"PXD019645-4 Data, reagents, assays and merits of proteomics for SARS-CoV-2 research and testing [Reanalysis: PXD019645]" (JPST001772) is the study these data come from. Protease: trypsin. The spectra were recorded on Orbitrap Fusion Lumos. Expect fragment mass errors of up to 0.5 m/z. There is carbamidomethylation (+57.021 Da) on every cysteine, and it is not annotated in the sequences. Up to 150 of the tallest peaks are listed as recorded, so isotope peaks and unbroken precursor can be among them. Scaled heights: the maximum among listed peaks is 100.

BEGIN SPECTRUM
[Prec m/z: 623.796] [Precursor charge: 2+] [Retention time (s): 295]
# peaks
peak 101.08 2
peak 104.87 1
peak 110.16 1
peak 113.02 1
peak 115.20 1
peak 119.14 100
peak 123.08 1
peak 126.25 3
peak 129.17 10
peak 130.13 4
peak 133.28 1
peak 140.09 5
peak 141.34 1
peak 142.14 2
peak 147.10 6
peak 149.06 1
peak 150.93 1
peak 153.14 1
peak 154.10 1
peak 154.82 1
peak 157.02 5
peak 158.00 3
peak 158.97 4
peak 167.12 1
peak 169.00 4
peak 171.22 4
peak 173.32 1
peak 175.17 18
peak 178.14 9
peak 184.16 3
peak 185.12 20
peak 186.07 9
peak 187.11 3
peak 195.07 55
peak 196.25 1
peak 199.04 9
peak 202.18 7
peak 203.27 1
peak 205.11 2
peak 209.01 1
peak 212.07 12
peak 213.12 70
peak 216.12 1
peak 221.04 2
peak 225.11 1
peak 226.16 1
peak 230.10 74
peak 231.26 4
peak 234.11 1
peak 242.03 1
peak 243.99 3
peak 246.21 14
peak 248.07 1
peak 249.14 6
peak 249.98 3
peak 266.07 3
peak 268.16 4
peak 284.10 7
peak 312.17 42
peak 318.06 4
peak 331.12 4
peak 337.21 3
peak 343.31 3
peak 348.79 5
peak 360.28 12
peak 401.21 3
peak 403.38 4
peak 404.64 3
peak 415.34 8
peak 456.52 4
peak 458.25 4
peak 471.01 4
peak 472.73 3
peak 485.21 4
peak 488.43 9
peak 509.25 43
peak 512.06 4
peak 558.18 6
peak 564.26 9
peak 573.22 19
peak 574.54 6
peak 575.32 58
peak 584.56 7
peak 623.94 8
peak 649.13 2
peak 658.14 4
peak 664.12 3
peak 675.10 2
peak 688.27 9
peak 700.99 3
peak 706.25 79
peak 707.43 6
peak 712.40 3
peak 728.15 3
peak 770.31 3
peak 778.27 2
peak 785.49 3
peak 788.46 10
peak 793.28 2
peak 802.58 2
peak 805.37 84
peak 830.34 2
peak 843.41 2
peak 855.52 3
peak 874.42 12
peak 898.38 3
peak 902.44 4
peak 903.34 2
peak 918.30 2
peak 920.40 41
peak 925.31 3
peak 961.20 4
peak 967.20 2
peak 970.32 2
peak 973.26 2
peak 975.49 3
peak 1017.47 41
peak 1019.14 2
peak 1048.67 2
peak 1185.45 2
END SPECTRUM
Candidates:
#1 TQPDVMSQNAR (prob. 0.99)
Modified residues: none; Molecular formula: C49H83N17O19S; Matched intensity: 54%; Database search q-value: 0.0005; Measured neutral mass: 1245.577 Da
Ion assignments: y1 = 175.17, a2 = 202.18, b2-18 = 212.07, b2-17 = 213.12, b2 = 230.10, y2 = 246.21, y3 = 360.28, y4 = 488.43, y9(2+) = 509.25, y10-18(2+) = 564.26, y10(2+) = 573.22, y5 = 575.32, y6-18 = 688.27, y6 = 706.25, y6 M+1 = 707.43, y7-17 = 788.46, y7 = 805.37, y8-18 = 902.44, y8 = 920.40, y9 = 1017.47